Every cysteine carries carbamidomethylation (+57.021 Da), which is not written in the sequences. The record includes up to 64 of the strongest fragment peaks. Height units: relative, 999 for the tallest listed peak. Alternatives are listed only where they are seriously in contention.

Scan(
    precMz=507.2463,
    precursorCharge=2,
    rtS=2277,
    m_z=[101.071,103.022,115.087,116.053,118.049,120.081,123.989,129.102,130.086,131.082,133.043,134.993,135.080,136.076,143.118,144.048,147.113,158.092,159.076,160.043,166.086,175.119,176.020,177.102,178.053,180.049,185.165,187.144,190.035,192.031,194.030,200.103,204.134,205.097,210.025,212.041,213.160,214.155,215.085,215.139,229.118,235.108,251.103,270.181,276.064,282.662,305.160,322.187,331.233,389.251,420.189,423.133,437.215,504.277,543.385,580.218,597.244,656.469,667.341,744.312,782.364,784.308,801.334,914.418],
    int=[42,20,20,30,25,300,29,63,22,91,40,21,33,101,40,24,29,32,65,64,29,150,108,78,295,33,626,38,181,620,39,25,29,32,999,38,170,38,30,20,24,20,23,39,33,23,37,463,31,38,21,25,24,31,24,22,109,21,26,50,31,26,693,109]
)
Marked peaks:
- imm(F), 120.081
- imm(C(cam)), 133.043
- y1-NH3, 158.092
- y1, 175.119
- internal GF-CO, 177.102
- a2, 185.165
- internal GF, 205.097
- b2, 213.160
- b3, 270.181
- internal CD, 276.064
- y2-NH3, 305.160
- y2, 322.187
- y3-NH3, 420.189
- internal FCD, 423.133
- y3, 437.215
- y4-NH3, 580.218
- y4, 597.244
- y5, 744.312
- y6-NH3, 784.308
- y6, 801.334
- y7, 914.418
Plausible peptides:
* VLGFCDFR	firm
Molecular formula: C46H68N12O12S
Calculated mass: 1012.4800 Da
Intensity explained: 47%
Cleavages seen: 7 of 7
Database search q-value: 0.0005
Neutral mass: 1012.478 Da

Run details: The specimen is from Macrostomum lignano. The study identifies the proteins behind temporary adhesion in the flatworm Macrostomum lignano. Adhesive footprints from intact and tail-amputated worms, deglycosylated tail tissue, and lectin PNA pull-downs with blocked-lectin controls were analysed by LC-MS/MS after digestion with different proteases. The sample: strain: DV1; material: adhesive footprints. Protease used: trypsin. Mass spectrometer: Q Exactive. Fragmentation method: HCD.